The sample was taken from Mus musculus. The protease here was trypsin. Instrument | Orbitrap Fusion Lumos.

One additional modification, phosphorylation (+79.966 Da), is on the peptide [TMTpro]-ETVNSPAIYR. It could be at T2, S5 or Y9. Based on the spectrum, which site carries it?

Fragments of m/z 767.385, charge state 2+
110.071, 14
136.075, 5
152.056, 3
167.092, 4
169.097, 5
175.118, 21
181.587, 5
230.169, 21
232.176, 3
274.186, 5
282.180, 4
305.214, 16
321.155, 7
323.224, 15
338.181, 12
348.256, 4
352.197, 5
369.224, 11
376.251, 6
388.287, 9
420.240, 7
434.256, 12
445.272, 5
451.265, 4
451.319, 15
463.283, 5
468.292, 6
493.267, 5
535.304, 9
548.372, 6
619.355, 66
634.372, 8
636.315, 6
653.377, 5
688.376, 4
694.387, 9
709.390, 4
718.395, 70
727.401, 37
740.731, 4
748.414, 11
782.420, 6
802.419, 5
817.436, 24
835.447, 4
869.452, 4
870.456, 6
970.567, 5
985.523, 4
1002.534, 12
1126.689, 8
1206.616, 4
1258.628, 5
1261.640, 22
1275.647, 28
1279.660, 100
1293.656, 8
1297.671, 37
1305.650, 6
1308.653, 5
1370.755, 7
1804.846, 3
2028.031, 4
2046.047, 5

The modified site is S5, giving [TMTpro]-ETVNS[Phospho]PAIYR. Placement on S5 fits b2 at 535.304, b3 at 634.372 and b4 at 748.414; placement on T2 does not. There is a fit between y2 at 338.181, y3 at 451.265 and y5 at 619.355 and S5, and none between y2 at 338.181, y3 at 451.265 and y5 at 619.355 and Y9.

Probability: 99%
Interpreted peaks:
175.12	y1
338.18	y2
451.27	y3
619.36	y5
434.26	b1
535.30	b2
634.37	b3
748.41	b4
321.16	y2-NH3
688.38	y6-H3PO4
802.42	y7-H3PO4
1002.53	y9-H3PO4
817.44	b5-H3PO4
985.52	b7-H3PO4
718.40	precursor-H3PO4++
282.18	internal PAI
136.08	imm Y
305.21	tag ion